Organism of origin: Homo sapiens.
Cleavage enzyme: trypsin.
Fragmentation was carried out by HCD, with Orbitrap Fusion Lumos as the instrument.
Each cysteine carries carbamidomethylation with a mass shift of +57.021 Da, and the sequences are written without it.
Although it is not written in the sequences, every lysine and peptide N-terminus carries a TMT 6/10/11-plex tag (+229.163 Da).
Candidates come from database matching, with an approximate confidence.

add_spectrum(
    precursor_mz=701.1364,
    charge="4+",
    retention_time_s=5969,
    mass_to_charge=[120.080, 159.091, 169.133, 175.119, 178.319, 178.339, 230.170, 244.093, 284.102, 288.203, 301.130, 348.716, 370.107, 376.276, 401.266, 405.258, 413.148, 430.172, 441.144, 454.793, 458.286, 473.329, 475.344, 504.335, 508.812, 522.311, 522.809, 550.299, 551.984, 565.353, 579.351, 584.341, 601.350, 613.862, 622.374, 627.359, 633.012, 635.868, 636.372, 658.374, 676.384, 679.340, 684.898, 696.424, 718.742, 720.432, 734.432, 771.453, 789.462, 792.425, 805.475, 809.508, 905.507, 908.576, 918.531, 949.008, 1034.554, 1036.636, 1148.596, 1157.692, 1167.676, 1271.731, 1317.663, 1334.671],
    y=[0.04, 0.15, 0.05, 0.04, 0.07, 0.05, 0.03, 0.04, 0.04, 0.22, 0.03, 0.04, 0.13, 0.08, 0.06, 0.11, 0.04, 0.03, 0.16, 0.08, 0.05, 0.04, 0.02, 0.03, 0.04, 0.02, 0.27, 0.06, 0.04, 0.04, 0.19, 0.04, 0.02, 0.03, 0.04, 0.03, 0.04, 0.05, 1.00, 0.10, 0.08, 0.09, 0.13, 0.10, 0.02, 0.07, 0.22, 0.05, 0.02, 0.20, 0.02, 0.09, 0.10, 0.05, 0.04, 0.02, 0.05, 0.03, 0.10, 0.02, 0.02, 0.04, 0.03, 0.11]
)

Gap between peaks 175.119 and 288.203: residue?
A gap of 113.084 fits leucine or isoleucine (L/I), residue mass 113.084.

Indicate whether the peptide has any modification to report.
None to report.

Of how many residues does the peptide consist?
19 residues.

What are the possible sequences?
* KVDNELNPVWNEILEFDLR (confidence 0.99)

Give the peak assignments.
- immonium F, 120.080
- immonium W, 159.091
- y1, 175.119
- cleaved tag, 230.170
- internal NE, 244.093
- y2, 288.203
- internal WN, 301.130
- b3(2+), 401.266
- internal WNE, 430.172
- b4(2+), 458.286
- b5(2+), 522.809
- y4, 550.299
- b6(2+), 579.351
- b7(2+), 636.372
- b8-17(2+), 676.384
- y5, 679.340
- b8(2+), 684.898
- b9(2+), 734.432
- y6, 792.425
- y7, 905.507
- b12(2+), 949.008
- y8, 1034.554
- y9, 1148.596
- b6, 1157.692
- b7, 1271.731
- y10, 1334.671
Apparently also in the isolation window: LAGPQLVQMFIGDGAK (3+, m/z 701.74): y1 376.276, y3 504.335, b5 696.424, y6 789.462, b6 809.508, b7 908.576, b8 1036.636, b9 1167.676